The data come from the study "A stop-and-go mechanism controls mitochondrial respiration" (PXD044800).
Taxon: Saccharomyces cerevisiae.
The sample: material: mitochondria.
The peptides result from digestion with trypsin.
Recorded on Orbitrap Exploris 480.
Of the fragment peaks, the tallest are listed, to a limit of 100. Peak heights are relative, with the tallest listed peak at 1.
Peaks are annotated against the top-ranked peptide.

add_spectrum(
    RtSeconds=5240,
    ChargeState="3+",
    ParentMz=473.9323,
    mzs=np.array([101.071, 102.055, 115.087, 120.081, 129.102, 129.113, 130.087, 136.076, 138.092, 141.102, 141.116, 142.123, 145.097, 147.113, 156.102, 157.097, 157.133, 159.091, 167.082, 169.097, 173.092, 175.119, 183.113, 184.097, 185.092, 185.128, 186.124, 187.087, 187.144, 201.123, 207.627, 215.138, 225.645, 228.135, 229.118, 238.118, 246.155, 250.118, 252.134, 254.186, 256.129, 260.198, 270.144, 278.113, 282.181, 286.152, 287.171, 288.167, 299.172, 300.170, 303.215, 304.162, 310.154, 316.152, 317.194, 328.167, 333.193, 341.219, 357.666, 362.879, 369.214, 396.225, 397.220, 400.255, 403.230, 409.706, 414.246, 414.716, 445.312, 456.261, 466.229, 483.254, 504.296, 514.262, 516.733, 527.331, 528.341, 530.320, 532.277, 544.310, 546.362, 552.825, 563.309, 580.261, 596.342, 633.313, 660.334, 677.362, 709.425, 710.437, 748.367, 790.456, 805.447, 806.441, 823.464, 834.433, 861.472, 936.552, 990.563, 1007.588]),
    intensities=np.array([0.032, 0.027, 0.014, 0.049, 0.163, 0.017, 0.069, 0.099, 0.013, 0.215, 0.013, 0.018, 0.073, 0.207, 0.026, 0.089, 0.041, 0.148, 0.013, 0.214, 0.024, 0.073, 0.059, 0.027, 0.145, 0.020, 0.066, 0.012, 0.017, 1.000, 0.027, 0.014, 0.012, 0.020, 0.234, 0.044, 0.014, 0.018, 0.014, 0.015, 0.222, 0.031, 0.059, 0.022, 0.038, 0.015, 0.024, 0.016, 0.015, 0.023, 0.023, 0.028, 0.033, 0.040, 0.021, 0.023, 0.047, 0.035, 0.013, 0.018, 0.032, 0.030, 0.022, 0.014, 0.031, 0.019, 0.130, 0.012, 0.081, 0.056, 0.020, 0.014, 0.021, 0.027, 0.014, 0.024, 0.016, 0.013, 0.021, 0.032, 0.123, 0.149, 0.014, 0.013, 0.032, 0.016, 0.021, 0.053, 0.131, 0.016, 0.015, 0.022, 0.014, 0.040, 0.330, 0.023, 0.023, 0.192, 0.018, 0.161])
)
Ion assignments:
147.113 → y1
260.198 → y2
445.312 → y3
546.362 → y4
709.425 → y5
823.464 → y6
936.552 → y7
1007.588 → y8
504.296 → y8 2+
552.825 → y9 2+
596.342 → y10 2+
229.118 → b2
316.152 → b3
129.102 → y1-H2O
130.087 → y1-NH3
806.441 → y6-NH3
403.230 → y6-H2O 2+
990.563 → y8-NH3
544.310 → y9-NH3 2+
466.229 → b5-H2O
201.123 → a2
141.102 → int. PA-CO
157.097 → int. SP-CO
157.133 → int. AI-CO
167.082 → int. SP-H2O
169.097 → int. PA
185.092 → int. SP
185.128 → int. AI
228.135 → int. IN
238.118 → int. SPA-H2O
250.118 → int. NY-CO
256.129 → int. SPA
278.113 → int. NY
282.181 → int. PAI
287.171 → int. TK(+57.02)
299.172 → int. AIN
369.214 → int. LSPA
396.225 → int. PAIN
400.255 → int. TK(+57.02)L
660.334 → int. PAINYT
136.076 → Y immonium
Sequence: DLSPAINYTK(+57.02)LK (prob. 0.90)
PTMs: carbamidomethylation on K10
Elemental formula: C64H106N16O20
Theoretical neutral mass: 1418.7769 Da
Precursor error: -1.3 ppm
Cleavages seen: 10 of 11
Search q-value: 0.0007
Protein: Cytochrome b-c1 complex subunit 2, mitochondrial (QCR2, P07257)
Protein positions: 313-324
Order not fixed by the main ion series: D1-L2